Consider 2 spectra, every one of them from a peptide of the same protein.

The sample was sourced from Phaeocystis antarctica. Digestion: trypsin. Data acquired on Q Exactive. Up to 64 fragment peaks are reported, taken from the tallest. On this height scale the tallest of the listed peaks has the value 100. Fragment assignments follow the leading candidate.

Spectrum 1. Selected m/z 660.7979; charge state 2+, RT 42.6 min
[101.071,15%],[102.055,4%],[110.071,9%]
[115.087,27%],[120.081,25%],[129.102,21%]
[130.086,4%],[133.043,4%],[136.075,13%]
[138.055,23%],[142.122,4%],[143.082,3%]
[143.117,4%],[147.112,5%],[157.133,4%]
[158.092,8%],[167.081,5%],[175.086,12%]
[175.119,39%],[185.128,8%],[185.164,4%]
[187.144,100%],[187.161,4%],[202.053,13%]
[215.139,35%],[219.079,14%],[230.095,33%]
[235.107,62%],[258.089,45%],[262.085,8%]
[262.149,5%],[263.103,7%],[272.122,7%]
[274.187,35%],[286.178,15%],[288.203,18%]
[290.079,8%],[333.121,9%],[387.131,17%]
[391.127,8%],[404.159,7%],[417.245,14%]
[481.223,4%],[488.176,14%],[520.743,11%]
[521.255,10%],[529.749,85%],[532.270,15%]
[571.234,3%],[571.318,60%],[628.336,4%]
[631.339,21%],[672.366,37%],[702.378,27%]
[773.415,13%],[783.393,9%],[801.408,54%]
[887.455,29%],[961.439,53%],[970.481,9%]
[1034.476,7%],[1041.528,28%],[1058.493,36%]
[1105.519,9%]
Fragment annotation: 529.75 is y9(2+), 235.11 is a2, 571.32 is y5, 801.41 is y7, 961.44 is y8, 258.09 is internal PC(cam), 175.12 is y1, 672.37 is y6, 1058.49 is y9, 274.19 is y2, 230.10 is internal PC(cam)-CO, 120.08 is imm. F, 387.13 is internal PC(cam)E, 488.18 is internal PC(cam)ET, 520.74 is y9-H2O(2+), 783.39 is y7-H2O, 262.09 is internal C(cam)E-CO, 391.13 is internal C(cam)ET, 158.09 is y1-NH3, 290.08 is internal C(cam)E, 263.10 is b2, 133.04 is imm. C(cam), 481.22 is y8(2+), 102.06 is imm. E
Leading candidate: DFPC(cam)ETPAEVR
Probability correct: 99%
Close rivals: n/a

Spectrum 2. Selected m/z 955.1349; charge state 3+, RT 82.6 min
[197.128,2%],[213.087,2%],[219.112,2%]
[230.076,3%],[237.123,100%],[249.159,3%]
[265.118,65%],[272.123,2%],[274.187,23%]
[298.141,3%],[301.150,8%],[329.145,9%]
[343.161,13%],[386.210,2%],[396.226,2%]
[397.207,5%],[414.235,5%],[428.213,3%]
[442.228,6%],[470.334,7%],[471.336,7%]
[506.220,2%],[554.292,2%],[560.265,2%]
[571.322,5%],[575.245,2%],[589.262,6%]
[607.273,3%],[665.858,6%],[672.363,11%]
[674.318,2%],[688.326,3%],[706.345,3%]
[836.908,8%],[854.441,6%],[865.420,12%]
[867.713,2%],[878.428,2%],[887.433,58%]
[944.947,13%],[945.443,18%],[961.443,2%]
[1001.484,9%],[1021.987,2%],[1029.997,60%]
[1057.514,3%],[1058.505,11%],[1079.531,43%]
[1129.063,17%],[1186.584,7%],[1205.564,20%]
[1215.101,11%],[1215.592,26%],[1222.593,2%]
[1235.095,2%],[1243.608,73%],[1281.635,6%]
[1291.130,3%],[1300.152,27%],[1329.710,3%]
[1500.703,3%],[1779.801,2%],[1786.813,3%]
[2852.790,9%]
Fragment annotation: 237.12 is a2, 1243.61 is y23(2+), 265.12 is b2, 1030.00 is y18(2+), 887.43 is y15(2+), 1079.53 is y19(2+), 1300.15 is y24(2+), 1215.59 is y22(2+)+i, 274.19 is y2, 1205.56 is y10, 945.44 is y16(2+)+i, 1129.06 is y20(2+), 944.95 is y16(2+), 343.16 is internal IGGD, 672.36 is y6, 1215.10 is y22(2+), 1058.51 is y9, 1001.48 is y17(2+), 329.15 is internal GGDV, 836.91 is y14(2+), 1186.58 is y21(2+), 589.26 is b6-H2O, 397.21 is internal PAEV, 571.32 is y5, 607.27 is b6, 298.14 is internal PAE, 688.33 is b7-H2O, 706.35 is b7, 1291.13 is y24-H2O(2+), 230.08 is internal GGD, 1222.59 is b23-NH3(2+), 1235.10 is y23-NH3(2+), 272.12 is internal GDV, 878.43 is y15-H2O(2+), 961.44 is y8, 197.13 is internal PV, 386.21 is y3-NH3, 554.29 is y5-NH3
Leading candidate: TYIGGDVVGIDTPVRDFPC(cam)ETPAEVR
Probability correct: 99%
Close rivals: n/a

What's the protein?
Sulfate adenylyltransferase (PANT1444_LOCUS11596, A0A7S0HQS1).

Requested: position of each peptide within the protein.
TYIGGDVVGIDTPVRDFPCETPAEVR (177-202), DFPCETPAEVR (192-202).

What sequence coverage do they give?
Out of 230 residues, 26; that is 11%.